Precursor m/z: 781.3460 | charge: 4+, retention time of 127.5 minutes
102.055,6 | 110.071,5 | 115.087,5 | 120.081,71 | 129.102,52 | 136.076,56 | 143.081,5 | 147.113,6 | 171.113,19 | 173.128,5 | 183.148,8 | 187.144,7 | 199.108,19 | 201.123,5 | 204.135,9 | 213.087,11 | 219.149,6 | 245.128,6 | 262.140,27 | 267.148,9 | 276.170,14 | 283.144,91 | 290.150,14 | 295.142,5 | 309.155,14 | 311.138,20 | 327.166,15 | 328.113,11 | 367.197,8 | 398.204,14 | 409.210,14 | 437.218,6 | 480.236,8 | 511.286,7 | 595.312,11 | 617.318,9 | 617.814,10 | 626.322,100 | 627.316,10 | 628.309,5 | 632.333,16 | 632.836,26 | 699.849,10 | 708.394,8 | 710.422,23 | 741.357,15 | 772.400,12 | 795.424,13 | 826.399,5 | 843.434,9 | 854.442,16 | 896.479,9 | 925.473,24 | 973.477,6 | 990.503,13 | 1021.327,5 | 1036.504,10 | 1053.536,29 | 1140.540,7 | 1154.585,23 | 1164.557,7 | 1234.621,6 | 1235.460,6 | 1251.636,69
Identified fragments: 147.113: y1, 204.135: y2, 367.197: y3, 595.312: y5, 708.394: y6, 795.424: y7, 896.479: y8, 1140.540: y10, 143.081: b2, 290.150: b3, 437.218: b4, 129.102: y1-H2O, 115.087: a2, 328.113: internal-PDD, 102.055: immonium E, 110.071: immonium H, 120.081: immonium F, 136.076: immonium Y
Interpretation: AAFFVTLDEDSHC(cam)YNPDDETSLS(fo)LYGK
Estimated confidence: low, 40%

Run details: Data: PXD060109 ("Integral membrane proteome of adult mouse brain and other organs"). Sample: Mus musculus. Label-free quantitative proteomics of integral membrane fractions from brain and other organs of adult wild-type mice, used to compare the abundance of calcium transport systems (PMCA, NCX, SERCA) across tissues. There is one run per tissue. Experimental condition: genotype: wild type; material: heart; extract: integral membrane fraction (carbonate-extracted); time: adult. Digestion protease: trypsin.